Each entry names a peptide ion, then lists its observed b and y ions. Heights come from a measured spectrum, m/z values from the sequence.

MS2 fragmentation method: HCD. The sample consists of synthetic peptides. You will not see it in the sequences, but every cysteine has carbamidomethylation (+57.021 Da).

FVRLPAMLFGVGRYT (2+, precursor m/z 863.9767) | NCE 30
247.144 ... 20 = b2,
283.129 ... 20 = y2,
403.245 ... 69 = b3,
496.251 ... 12 = y4,
516.329 ... 31 = b4,
566.820 ... 8 = b10^2,
595.320 ... 8 = y5,
652.341 ... 15 = y6,
722.916 ... 80 = b13^2,
740.908 ... 12 = y13^2,
790.443 ... 27 = y14^2,
799.410 ... 13 = y7,
804.448 ... 26 = b14^2,
815.460 ... 22 = b7,
912.494 ... 12 = y8,
928.544 ... 21 = b8,
1043.534 ... 7 = y9,
1075.612 ... 15 = b9,
1114.571 ... 9 = y10,
1132.634 ... 16 = b10,
1211.624 ... 100 = y11,
1231.702 ... 15 = b11,
1324.708 ... 37 = y12

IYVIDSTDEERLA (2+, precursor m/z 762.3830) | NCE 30
203.139 ... 1 = y2,
277.155 ... 100 = b2,
359.240 ... 5 = y3,
376.223 ... 40 = b3,
488.283 ... 7 = y4,
489.307 ... 2 = b4,
604.334 ... 2 = b5,
617.325 ... 9 = y5,
732.352 ... 8 = y6,
833.400 ... 10 = y7,
920.432 ... 33 = y8,
1035.459 ... 64 = y9,
1148.543 ... 56 = y10,
1247.611 ... 42 = y11,
1321.627 ... 1 = b11,
1410.675 ... 5 = y12

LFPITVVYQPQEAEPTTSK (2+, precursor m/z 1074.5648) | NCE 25
261.160 ... 4 = b2,
358.213 ... 11 = b3,
533.293 ... 34 = y5,
572.344 ... 10 = b5,
662.336 ... 10 = y6,
671.413 ... 15 = b6,
733.373 ... 5 = y7,
770.481 ... 15 = b7,
839.420 ... 3 = y15^2,
933.544 ... 14 = b8,
944.489 ... 95 = y17^2,
1061.603 ... 17 = b9,
1087.527 ... 100 = y10,
1215.585 ... 30 = y11,
1378.649 ... 62 = y12,
1477.717 ... 54 = y13,
1576.785 ... 16 = y14,
1677.833 ... 15 = y15

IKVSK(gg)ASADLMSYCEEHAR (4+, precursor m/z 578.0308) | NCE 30
175.119 ... 12 = y1,
242.186 ... 26 = b2,
246.156 ... 17 = y2,
341.255 ... 8 = b3,
383.215 ... 21 = y3,
401.169 ... 22 = y6^2,
414.751 ... 6 = b7^2,
482.701 ... 35 = y7^2,
507.783 ... 13 = b9^2,
512.258 ... 18 = y4,
526.217 ... 100 = y8^2,
564.325 ... 6 = b10^2,
591.737 ... 96 = y9^2,
627.945 ... 10 = y15^3,
641.300 ... 38 = y5,
648.279 ... 28 = y10^2,
656.956 ... 12 = y16^3,
689.979 ... 10 = y17^3,
705.792 ... 44 = y11^2,
712.335 ... 5 = b18^3,
732.677 ... 20 = y18^3,
741.311 ... 30 = y12^2,
741.462 ... 9 = b6,
784.827 ... 39 = y13^2,
801.331 ... 69 = y6,
820.346 ... 28 = y14^2,
828.494 ... 7 = b7,
964.394 ... 35 = y7,
1014.558 ... 16 = b9,
1051.426 ... 70 = y8,
1182.467 ... 17 = y9